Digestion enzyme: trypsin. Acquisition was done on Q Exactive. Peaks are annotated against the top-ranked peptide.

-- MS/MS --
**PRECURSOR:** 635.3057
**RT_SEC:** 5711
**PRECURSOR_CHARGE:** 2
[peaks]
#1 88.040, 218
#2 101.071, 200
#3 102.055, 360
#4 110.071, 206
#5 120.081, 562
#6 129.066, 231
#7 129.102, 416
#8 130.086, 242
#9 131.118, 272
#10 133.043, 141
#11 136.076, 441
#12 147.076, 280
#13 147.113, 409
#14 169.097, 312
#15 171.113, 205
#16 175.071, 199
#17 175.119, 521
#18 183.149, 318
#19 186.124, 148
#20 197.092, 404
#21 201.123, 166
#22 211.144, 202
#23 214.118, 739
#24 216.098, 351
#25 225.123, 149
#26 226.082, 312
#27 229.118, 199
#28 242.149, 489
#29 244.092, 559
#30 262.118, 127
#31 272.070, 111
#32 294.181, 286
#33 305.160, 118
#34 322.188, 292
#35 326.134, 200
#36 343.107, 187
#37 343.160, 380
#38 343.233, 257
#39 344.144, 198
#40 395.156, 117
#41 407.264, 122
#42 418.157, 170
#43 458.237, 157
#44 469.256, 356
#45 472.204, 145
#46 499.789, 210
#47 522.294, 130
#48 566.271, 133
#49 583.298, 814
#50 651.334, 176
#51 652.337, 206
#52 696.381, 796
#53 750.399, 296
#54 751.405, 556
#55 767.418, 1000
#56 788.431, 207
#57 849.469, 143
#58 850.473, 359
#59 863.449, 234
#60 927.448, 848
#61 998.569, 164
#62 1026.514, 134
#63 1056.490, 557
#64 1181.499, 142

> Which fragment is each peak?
[(175.119, "y(1) +R"), (322.188, "y(2) +F"), (469.256, "y(3) +F"), (583.298, "y(4) +N"), (696.381, "y(5) +L"), (767.418, "y(6) +A"), (927.448, "y(7) +C[+57.0215]"), (1056.490, "y(8) +E"), (214.118, "b(2) +VN"), (343.160, "b(3) +E"), (305.160, "y(2)-NH3"), (566.271, "y(4)-NH3"), (750.399, "y(6)-NH3"), (197.092, "b(2)-NH3"), (326.134, "b(3)-NH3"), (186.124, "a(2)"), (216.098, "int. NE-CO"), (226.082, "int. NE-H2O"), (244.092, "int. NE"), (262.118, "int. NF"), (102.055, "imm(E)"), (120.081, "imm(F)"), (133.043, "imm(C(cam))")]

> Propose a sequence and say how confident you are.
VNEC[+57.0215]ALNFFR
Confidence: confident
Competing matches: none close
Looks chimeric with: SSNEVVEDLFK, charge 2, m/z 633.81; its peaks: y(1) 147.113, b(2) 175.071, y(2) 294.181, y(3) 407.264, b(4) 418.157, y(4) 522.294, y(5) 651.334, y(7) 849.469